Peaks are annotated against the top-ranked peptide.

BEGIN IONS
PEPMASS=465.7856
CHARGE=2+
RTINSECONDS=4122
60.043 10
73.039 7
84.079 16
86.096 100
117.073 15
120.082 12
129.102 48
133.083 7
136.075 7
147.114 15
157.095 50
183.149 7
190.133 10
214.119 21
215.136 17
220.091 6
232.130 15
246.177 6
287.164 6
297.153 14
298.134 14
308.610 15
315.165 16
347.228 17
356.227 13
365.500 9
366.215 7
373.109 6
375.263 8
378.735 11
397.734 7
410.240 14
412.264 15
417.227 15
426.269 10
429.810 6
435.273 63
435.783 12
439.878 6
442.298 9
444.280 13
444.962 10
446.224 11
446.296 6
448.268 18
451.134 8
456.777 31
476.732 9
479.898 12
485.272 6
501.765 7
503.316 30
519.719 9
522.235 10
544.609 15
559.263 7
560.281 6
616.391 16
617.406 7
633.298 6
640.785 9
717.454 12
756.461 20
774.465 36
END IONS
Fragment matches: 147.114 [y_1]; 246.177 [y_2]; 347.228 [y_3]; 446.296 [y_4]; 503.316 [y_5]; 616.391 [y_6]; 717.454 [y_7]; 774.465 [y_8]; 157.095 [b_1]; 214.119 [b_2]; 315.165 [b_3]; 485.272 [b_5]; 215.136 [y_4-NH3 2+]; 756.461 [y_8-H2O]; 378.735 [y_8-H2O 2+]; 297.153 [b_3-H2O]; 410.240 [b_4-H2O]; 129.102 [a_1]; 456.777 [p-H2O 2+]; 86.096 [L/I immonium]
Likeliest peptide: (+43.01)-LGTIGVTVK
Probability: 90%
Close rivals: none
PTMs: carbamylation on the N-terminus
Error: +2.2 ppm
Share of listed intensity explained: 50%
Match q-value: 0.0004
Residues whose order the peaks leave open: none

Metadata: The biological source of the sample is Haloferax mediterranei ATCC 33500. The sample: strain: R-4 (ATCC 33500); material: membrane fraction (detergent micelles); genotype: wild type; treatment: anaerobic with 50 mM nitrate (denitrifying); time: 6 days anaerobic incubation; medium: 20% salt water with 0.5% yeast extract; extract: Triton X-100 solubilised membrane proteins; method: reversed-phase peptide LC, positive ESI QTOF, Auto MS/MS. Digest: trypsin. Acquired with CID fragmentation.